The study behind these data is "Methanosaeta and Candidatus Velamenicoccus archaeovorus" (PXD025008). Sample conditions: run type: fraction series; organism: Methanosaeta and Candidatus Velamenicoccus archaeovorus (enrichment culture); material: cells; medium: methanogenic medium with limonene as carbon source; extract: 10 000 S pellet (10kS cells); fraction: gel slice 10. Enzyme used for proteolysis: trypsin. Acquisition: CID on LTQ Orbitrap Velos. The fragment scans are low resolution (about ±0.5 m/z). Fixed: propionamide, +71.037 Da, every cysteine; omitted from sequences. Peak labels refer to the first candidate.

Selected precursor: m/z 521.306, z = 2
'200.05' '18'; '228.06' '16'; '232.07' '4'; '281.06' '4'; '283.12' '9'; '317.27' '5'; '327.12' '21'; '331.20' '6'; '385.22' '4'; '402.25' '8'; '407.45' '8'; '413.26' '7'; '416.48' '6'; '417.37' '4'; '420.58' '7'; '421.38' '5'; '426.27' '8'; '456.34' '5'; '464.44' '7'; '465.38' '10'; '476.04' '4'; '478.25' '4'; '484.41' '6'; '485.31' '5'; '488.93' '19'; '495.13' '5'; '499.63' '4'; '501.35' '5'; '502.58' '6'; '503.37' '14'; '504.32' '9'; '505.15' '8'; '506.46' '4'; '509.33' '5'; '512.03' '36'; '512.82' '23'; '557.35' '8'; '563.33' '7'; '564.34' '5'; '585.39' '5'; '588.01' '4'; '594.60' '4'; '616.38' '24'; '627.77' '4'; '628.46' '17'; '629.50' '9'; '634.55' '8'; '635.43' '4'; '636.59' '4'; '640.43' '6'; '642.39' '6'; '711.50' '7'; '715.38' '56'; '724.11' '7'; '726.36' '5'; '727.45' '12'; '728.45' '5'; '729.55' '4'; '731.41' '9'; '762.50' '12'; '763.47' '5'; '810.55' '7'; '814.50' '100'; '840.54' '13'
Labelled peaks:
m/z 232.07: y2 +GR
m/z 331.20: y3 +V
m/z 402.25: y4 +A
m/z 501.35: y5 +V
m/z 616.38: y6 +D
m/z 715.38: y7 +V
m/z 814.50: y8 +V
m/z 228.06: b2 +NI
m/z 327.12: b3 +V
m/z 426.27: b4 +V
m/z 640.43: b6 +DV
m/z 711.50: b7 +A
m/z 810.55: b8 +V
m/z 385.22: y4-NH3
m/z 200.05: a2
m/z 512.03: parent-H2O++
Peptide: NIVVDVAVGR
Estimated probability: 0.99
PTMs: none | Chemical formula: C45H80N14O14 | Monoisotopic mass: 1040.5978 Da | Matched intensity: 48% | Order not fixed by the main ion series: N1-I2, G9-R10